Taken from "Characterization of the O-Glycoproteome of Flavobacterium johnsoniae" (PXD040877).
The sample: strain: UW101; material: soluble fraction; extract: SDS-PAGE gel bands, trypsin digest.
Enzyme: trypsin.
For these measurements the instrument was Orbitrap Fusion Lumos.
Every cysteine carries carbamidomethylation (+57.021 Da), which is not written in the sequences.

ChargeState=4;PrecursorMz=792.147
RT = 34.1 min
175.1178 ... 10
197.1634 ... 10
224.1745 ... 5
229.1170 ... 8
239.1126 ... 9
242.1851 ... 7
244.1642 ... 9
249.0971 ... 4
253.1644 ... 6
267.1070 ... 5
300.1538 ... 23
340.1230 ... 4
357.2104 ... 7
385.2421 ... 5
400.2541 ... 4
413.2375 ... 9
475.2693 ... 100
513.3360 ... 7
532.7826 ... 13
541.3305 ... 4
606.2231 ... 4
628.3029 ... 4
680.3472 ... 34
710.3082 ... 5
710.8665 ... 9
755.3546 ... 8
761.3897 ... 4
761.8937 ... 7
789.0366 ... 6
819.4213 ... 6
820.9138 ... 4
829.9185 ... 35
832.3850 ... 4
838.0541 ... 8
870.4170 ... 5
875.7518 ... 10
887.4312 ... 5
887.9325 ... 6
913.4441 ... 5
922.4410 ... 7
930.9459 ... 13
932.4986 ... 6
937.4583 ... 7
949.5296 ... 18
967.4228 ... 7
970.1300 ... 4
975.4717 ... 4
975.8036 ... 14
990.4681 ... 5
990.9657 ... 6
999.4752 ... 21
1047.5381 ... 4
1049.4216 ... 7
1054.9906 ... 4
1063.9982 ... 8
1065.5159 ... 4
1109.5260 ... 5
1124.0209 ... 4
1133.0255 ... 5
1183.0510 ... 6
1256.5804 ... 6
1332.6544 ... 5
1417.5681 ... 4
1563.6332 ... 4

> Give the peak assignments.
175.1178 y1 | 224.1745 b2-H2O | 229.1170 int(LD) | 239.1126 int(TH) | 242.1851 b2 | 249.0971 int(HE-H2O) | 267.1070 int(HE) | 300.1538 int(LDA) | 340.1230 int(HSD) | 357.2104 b3 | 413.2375 int(LDAI) | 475.2693 y7++ | 513.3360 a5 | 532.7826 y8++ | 541.3305 b5 | 680.3472 y5 | 710.8665 y12++ | 755.3546 y19+++ | 761.3897 y13++ | 761.8937 y13++ isotope | 789.0366 y20+++ | 819.4213 y6-NH3 | 820.9138 y14-H2O++ | 829.9185 y14++ | 838.0541 y21+++ | 875.7518 y22+++ | 887.4312 y15++ | 887.9325 y15++ isotope | 913.4441 y23+++ | 922.4410 y16-NH3++ | 930.9459 y16++ | 932.4986 y7-NH3 | 937.4583 b17++ | 949.5296 y7 | 975.4717 y25+++ | 975.8036 y25+++ isotope | 990.4681 y17-H2O++ | 990.9657 y17-NH3++ | 999.4752 y17++ | 1047.5381 y8-NH3 | 1054.9906 y18-H2O++ | 1063.9982 y18++ | 1124.0209 y19-NH3++ | 1183.0510 y20++ | 1256.5804 y21++ | 1332.6544 y11-NH3

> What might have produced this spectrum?
#1 KLDAILFTHEHSDHTAGLDDIRPFNFR 99%

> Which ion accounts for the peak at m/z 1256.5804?
The peak at m/z 1256.5804 comes from y21++, that is, the last 21 residues (FTHEHSDHTAGLDDIRPFNFR), charge 2+.

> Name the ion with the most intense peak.
The peak at m/z 475.2693 is the ion y7++, which here means the last 7 residues (IRPFNFR), charge 2+.

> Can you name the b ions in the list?
b2, b3, b5 and b17.

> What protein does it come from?
Beta-lactamase domain protein (Fjoh_2442, A5FH55), residues 66 to 92.